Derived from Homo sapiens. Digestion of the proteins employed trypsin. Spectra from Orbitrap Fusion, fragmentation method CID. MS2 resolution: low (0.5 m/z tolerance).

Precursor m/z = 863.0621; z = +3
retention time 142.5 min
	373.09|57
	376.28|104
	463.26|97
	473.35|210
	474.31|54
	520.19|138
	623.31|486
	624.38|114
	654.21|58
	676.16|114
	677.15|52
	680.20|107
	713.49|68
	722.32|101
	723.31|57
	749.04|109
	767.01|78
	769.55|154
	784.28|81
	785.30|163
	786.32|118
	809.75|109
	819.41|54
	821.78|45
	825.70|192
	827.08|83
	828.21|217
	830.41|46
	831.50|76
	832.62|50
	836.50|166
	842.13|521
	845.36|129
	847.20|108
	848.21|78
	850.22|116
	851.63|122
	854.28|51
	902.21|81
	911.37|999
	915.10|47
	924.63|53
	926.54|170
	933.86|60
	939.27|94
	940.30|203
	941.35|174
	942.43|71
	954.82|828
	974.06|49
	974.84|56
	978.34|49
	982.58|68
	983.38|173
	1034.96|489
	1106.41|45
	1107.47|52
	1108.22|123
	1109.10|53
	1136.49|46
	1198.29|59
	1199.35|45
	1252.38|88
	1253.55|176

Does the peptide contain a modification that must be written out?
Yes, specifically acetylation on the N-terminus, carbamidomethylation on C6, oxidation on M12, carbamidomethylation on C19 and a TMT 6/10/11-plex tag on K21.

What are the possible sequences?
(+42.01)-ASGDFC(+57.02)SPGEGM(+15.99)EILQQVC(+57.02)SK(+229.16) (confidence 99%)

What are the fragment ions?
373.09 b4, 376.28 y1, 463.26 y2, 520.19 b5, 623.31 y3, 624.38 y3 isotope, 680.20 b6, 722.32 y4, 723.31 y4 isotope, 749.04 b14^2, 769.55 y11^2, 850.22 y5, 911.37 y14^2, 954.82 y15^2, 974.06 b18-H2O^2, 978.34 y6, 983.38 b18^2, 1034.96 y16^2, 1106.41 b20^2, 1107.47 b11, 1108.22 y17^2

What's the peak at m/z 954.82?
Peak at m/z 954.82, assigned y15^2: the last 15 residues (SPGEGMEILQQVCSK), charge 2+.